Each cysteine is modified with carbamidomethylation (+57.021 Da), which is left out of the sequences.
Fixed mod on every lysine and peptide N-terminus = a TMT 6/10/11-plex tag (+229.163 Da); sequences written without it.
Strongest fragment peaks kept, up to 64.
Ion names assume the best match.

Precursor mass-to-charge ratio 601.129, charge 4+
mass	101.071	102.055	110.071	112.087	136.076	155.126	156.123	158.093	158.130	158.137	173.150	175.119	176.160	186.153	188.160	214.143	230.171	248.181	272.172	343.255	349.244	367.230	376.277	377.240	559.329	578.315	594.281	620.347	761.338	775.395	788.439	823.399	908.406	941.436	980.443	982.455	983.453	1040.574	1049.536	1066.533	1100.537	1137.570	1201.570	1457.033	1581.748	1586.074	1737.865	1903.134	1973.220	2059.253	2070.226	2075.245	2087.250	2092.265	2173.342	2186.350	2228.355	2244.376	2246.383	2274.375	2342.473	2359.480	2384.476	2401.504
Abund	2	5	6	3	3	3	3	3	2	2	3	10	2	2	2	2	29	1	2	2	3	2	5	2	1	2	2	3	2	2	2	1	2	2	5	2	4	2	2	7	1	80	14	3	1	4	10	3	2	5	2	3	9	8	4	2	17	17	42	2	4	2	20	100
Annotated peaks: 175.119 y1; 272.172 y2; 1457.033 y6; 1586.074 y7; 2059.253 y11; 343.255 b1; 559.329 b3; 158.093 y1-NH3; 2401.504 precursor; 101.071 imm. Q; 102.055 imm. E; 112.087 imm. R-NH3; 230.171 intact tag
Peptide call: LSEQEELKKKPR
Reliability: probable
Could also be: none
PTMs: only the fixed ones | Molecular formula: C96[13C]16H193N23[15N]4O29 | Calculated mass: 2400.4876 Da | Matched intensity: 34% | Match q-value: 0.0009 | Residues whose order the peaks leave open: S2-E3, Q4-E5, L7-K10

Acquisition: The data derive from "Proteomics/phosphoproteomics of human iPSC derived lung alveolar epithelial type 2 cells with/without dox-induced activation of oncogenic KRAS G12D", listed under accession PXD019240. The sample originates from Homo sapiens. Experimental condition: strain: iPSC line with NKX2-1 GFP and SFTPC tdTomato reporters; material: iPSC-derived alveolar epithelial type 2 cells; genotype: doxycycline-inducible KRAS G12D in AAVS1; extract: whole proteome; tmt mix: doxycycline vs vehicle. The sample was digested using trypsin. Data acquired on Q Exactive HF-X. Charge deconvolution was applied to those fragments whose charge was readable.